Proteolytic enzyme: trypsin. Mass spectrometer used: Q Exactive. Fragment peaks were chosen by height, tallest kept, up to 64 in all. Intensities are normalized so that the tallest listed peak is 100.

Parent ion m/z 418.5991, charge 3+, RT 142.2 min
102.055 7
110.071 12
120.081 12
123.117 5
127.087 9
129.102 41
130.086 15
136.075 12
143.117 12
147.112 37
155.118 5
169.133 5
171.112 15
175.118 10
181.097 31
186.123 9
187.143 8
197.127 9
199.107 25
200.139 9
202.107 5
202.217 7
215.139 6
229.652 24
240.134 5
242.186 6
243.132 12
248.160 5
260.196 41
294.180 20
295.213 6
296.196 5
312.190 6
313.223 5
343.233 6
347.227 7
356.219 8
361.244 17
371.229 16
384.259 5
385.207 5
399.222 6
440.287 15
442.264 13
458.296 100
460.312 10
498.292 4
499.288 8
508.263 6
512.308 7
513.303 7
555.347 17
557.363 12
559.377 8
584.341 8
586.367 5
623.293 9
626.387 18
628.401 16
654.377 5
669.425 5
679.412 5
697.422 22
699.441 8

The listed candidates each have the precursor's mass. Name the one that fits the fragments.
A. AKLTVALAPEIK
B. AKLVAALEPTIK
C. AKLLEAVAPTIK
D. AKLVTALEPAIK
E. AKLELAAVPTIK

Candidate E: AKLELAAVPTIK.

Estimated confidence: 0.99
What each peak is:
immonium E: 102.055
y1-H2O: 129.102
y1-NH3: 130.086
int. AV-CO: 143.117
y1: 147.112
int. VP-CO: 169.133
int. AV: 171.112
int. PT-H2O: 181.097
int. TI-CO: 187.143
int. VP: 197.127
int. PT: 199.107
b2: 200.139
int. TI: 215.139
y4(2+): 229.652
y2-H2O: 242.186
int. LE: 243.132
y2: 260.196
int. PTI-H2O: 294.180
b3-H2O: 295.213
b3-NH3: 296.196
int. PTI: 312.190
b3: 313.223
y3-H2O: 343.233
int. LEL: 356.219
y3: 361.244
int. KLE: 371.229
int. ELAA: 385.207
y4-H2O: 440.287
b4: 442.264
y4: 458.296
b5: 555.347
y5: 557.363
b6: 626.387
y6: 628.401
a7: 669.425
b7-H2O: 679.412
b7: 697.422
y7: 699.441